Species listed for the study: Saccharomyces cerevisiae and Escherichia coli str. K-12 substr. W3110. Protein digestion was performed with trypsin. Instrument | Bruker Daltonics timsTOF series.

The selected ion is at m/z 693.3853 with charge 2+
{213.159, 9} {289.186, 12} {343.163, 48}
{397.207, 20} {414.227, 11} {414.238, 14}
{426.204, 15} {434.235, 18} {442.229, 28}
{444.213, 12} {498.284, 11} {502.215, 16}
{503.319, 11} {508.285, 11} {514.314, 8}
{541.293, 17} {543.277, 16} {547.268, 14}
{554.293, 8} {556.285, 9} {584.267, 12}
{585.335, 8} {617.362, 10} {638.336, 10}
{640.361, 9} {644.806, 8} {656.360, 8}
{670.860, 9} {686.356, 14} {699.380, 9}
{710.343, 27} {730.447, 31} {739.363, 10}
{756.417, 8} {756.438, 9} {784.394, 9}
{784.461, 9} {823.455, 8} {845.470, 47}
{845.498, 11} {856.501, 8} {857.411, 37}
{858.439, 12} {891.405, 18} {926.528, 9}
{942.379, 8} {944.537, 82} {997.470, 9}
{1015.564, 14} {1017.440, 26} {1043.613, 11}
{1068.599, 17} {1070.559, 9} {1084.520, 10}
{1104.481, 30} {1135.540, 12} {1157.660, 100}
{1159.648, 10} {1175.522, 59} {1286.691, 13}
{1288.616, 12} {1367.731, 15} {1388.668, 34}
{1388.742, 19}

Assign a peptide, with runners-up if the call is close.
VEGGVVDLNTLKAA (confidence 99%)

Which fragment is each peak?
{"289.186": "y3+", "503.319": "y5+", "617.362": "y6+", "730.447": "y7+", "845.470": "y8+", "944.537": "y9+", "1043.613": "y10+", "1157.660": "y12+", "1286.691": "y13+", "343.163": "b4+", "442.229": "b5+", "541.293": "b6+", "414.238": "y8-H2O++", "926.528": "y9-H2O+", "640.361": "b13-NH3++"}

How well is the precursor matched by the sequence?
That is an error of -0.1 ppm, since the calculated m/z is 693.3854.